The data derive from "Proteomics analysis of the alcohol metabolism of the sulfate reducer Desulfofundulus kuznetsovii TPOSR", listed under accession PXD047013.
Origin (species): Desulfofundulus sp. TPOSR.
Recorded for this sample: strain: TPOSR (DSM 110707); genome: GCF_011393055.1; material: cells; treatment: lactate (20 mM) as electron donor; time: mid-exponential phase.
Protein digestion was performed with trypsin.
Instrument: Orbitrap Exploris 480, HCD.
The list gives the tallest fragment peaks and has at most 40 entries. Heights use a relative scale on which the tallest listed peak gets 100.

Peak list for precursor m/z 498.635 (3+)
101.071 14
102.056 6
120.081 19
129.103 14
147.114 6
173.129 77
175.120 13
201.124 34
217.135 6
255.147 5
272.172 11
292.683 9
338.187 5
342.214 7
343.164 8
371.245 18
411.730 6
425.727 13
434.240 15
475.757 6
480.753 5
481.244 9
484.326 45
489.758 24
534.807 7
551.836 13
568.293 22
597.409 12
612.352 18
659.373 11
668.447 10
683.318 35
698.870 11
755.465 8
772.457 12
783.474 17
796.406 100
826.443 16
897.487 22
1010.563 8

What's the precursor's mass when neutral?
First m/z − 1.00728, then × 3: 1492.883 Da.

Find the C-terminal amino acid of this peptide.
Arginine, R.

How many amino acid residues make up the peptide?
Residues: 13.

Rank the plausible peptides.
LDRQVVDALIVPR (prob. 99%)

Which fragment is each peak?
175.120 y1, 272.172 y2, 371.245 y3, 484.326 y4, 597.409 y5, 668.447 y6, 783.474 y7, 612.352 b5, 826.443 b7, 897.487 b8, 1010.563 b9, 255.147 y2-NH3, 201.124 a2, 101.071 immonium Q

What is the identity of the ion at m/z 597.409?
m/z 597.409 is due to y5, that is, the last 5 residues (LIVPR), charge 1+.

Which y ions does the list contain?
y1, y2, y3, y4, y5, y6 and y7.